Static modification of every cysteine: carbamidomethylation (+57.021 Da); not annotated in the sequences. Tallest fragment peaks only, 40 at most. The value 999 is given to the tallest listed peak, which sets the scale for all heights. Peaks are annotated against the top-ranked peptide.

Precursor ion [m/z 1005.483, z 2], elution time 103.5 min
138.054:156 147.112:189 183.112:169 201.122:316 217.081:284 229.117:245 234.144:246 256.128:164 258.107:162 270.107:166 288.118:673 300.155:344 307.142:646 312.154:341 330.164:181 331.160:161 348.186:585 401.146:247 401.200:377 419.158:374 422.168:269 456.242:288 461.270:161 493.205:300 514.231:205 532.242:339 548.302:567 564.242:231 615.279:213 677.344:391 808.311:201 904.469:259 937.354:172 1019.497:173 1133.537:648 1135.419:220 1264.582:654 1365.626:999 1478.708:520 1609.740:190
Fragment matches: y1 at 147.112; y2 at 234.144; y3 at 348.186; y4 at 461.270; y5 at 548.302; y6 at 677.344; y8 at 904.469; y9 at 1019.497; y10 at 1133.537; y11 at 1264.582; y12 at 1365.626; y13 at 1478.708; y14 at 1609.740; b2 at 201.122; b3 at 330.164; b4 at 401.200; b5 at 532.242; y3-NH3 at 331.160; b2-H2O at 183.112; b3-H2O at 312.154; b5-H2O at 514.231; internal SE at 217.081; internal SEA-H2O at 270.107; internal SEA at 288.118; internal SEAM at 419.158
Interpretation: ISEAMLTMNDNIESINSK
Probability correct: 99%
Modified residues: none | Molecular formula: C82H140N22O32S2 | Explained intensity: 70% | Bonds covered: 15 of 17 | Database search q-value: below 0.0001 | Species: Sparus aurata | Stretches of unproven order: I1-S2, N11-I12

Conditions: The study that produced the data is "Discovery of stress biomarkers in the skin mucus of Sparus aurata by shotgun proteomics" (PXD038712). Species of origin: Sparus aurata. The sample: material: skin mucus; treatment: hypoxia. The proteins were cleaved with trypsin. Tandem mass spectra were obtained on Q Exactive.